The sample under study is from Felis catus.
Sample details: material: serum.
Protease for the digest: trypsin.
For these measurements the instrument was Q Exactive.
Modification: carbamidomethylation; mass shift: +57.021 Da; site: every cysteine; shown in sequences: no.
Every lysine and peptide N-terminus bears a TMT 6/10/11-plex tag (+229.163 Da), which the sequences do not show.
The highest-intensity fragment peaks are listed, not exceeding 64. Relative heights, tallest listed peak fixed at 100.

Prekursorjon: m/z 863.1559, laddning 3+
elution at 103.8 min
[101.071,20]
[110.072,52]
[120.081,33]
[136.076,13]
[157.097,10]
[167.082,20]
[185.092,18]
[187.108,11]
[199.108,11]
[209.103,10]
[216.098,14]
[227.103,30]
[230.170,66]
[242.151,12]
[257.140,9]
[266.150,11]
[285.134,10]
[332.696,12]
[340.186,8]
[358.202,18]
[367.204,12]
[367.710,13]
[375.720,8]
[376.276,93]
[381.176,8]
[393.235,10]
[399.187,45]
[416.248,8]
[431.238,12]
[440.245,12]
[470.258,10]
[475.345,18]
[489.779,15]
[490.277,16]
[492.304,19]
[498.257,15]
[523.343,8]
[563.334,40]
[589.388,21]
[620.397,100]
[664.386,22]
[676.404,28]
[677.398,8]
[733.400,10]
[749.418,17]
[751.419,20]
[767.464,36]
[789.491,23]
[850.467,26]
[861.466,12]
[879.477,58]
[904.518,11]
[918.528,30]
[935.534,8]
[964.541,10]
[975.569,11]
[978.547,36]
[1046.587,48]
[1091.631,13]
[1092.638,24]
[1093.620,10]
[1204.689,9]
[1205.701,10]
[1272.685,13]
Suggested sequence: WFLLEQPEIQVAHFPFK (confidence 0.99)
Modified residues: only the fixed ones; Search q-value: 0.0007; Protein match: Serpin domain-containing protein (SERPINF2, A0ABI8AJH7); Residues the ladder does not order: F2-L3, P7-E8, I9-V11
Assignments: 101.071 Q immonium, 110.072 H immonium, 120.081 F immonium, 230.170 cleaved tag, 340.186 internal PEI, 375.720 y4-NH3++, 376.276 y1, 416.248 b1, 470.258 internal EIQV, 523.343 y2, 620.397 y3, 676.404 b3, 767.464 y4, 789.491 b4, 904.518 y5, 918.528 b5, 975.569 y6, 1046.587 b6, 1272.685 b8